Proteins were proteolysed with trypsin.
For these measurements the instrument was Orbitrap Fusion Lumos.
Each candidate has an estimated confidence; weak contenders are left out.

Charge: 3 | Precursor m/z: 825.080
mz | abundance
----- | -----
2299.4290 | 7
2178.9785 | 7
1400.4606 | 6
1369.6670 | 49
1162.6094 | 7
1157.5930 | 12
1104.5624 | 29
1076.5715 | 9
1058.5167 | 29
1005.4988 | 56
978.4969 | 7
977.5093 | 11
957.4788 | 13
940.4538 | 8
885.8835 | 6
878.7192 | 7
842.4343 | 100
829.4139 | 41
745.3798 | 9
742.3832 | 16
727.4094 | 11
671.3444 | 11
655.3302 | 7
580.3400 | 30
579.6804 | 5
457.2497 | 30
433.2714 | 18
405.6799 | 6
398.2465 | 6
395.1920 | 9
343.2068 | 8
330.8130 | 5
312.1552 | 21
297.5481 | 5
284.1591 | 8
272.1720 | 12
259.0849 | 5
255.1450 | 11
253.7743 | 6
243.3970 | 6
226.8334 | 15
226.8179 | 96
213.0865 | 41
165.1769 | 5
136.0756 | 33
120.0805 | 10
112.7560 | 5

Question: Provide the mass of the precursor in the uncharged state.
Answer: 2472.218 Da, i.e. (m/z − 1.00728) × 3.

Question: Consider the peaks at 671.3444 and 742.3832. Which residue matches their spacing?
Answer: Observed 71.0388, residue mass 71.0371, matched to alanine (A).

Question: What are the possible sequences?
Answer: [TMTpro]-QFFDYVPDVTQSAVDNAPR
Confidence: 99%

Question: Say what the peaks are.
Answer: Imm-F = 120.0805, Imm-Y = 136.0756, internal PD = 213.0865, y2-17 = 255.1450, y2 = 272.1720, internal VPD = 312.1552, y3 = 343.2068, b1 = 433.2714, y4 = 457.2497, b2 = 580.3400, y6 = 671.3444, b3 = 727.4094, y7 = 742.3832, y8 = 829.4139, b4 = 842.4343, y9-17 = 940.4538, y9 = 957.4788, a5 = 977.5093, b5 = 1005.4988, y10 = 1058.5167, a6 = 1076.5715, b6 = 1104.5624, y11 = 1157.5930, y13 = 1369.6670

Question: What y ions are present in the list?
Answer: y2, y3, y4, y6, y7, y8, y9, y10, y11 and y13.

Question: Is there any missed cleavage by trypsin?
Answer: None present.